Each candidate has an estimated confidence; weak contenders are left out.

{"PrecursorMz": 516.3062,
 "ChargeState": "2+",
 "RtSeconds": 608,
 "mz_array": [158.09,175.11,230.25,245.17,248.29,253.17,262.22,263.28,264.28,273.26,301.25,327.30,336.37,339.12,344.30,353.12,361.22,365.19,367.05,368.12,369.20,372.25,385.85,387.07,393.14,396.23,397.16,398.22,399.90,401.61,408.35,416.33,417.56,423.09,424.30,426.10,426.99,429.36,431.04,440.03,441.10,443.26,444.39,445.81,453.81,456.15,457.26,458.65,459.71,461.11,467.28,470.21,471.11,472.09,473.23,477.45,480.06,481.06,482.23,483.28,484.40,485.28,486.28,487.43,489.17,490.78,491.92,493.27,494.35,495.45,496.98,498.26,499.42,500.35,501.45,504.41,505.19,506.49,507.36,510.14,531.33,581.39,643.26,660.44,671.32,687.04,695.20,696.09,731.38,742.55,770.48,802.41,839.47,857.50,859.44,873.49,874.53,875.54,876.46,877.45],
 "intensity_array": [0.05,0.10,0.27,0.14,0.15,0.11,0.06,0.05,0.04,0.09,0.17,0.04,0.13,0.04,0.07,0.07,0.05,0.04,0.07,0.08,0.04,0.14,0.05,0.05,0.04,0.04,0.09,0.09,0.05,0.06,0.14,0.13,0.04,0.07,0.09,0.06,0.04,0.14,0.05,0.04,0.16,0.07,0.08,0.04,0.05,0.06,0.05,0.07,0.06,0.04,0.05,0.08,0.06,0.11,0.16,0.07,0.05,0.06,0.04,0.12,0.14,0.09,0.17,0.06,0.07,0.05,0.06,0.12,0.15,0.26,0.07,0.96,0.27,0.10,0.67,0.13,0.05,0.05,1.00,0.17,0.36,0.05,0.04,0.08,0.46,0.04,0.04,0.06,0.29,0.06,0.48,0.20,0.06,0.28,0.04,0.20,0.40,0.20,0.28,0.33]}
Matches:
  (tmt)-AAEK(ac)VSR (prob. 99%)
Theoretical neutral mass: 1030.5974 Da
Share of listed intensity explained: 37%
From protein: Mediator of DNA damage checkpoint protein 1 (MDC1, Q14676)
Species: Homo sapiens
Measured neutral mass: 1030.598 Da
Residues the ladder does not order: none
Matched peaks:
- 507.36: precursor-H2O^2
- 501.45: b3
- 770.48: b5
- 671.32: b4
- 531.33: y4
- 731.38: y6
- 857.50: b6
- 301.25: b1
- 473.23: a3
- 245.17: y2-NH3
- 372.25: b2
- 336.37: b4^2
- 483.28: b3-H2O
- 175.11: y1
- 273.26: a1
- 660.44: y5
- 344.30: a2
- 262.22: y2
- 839.47: b6-H2O
- 361.22: y3
- 158.09: y1-NH3

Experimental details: The sample material stems from Homo sapiens. The protein sample was treated with trypsin for digestion. Acquired on Orbitrap Fusion with CID. MS2 resolution: low (0.5 m/z tolerance).